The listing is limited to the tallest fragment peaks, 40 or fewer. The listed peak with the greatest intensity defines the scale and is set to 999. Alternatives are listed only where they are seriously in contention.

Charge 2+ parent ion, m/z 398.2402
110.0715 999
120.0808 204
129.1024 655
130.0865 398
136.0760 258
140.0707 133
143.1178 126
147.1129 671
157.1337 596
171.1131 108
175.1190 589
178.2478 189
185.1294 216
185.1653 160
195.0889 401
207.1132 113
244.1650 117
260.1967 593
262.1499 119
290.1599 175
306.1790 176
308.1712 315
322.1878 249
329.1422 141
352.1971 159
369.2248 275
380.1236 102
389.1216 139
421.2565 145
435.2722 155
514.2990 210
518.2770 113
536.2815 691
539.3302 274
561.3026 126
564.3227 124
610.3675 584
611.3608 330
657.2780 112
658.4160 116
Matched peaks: 110.0715 (H immonium) | 129.1024 (y1-H2O) | 130.0865 (y1-NH3) | 143.1178 (int(GI-CO)) | 147.1129 (y1) | 171.1131 (int(GI)) | 195.0889 (b2) | 260.1967 (y2) | 290.1599 (b3-H2O) | 308.1712 (b3) | 421.2565 (b4) | 518.2770 (b5-H2O) | 536.2815 (b5) | 658.4160 (y6)
Plausible peptides: {"HGIIDLK": "likely", "HGLLDLK": "long shot"}

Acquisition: The sample is from Moorella thermoacetica ATCC 39073. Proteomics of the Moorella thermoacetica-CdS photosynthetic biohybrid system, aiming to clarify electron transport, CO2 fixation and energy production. Experimental condition: strain: ATCC 39073. Proteolysis was carried out with trypsin. The instrument was Orbitrap Fusion Lumos, and the fragmentation method was HCD.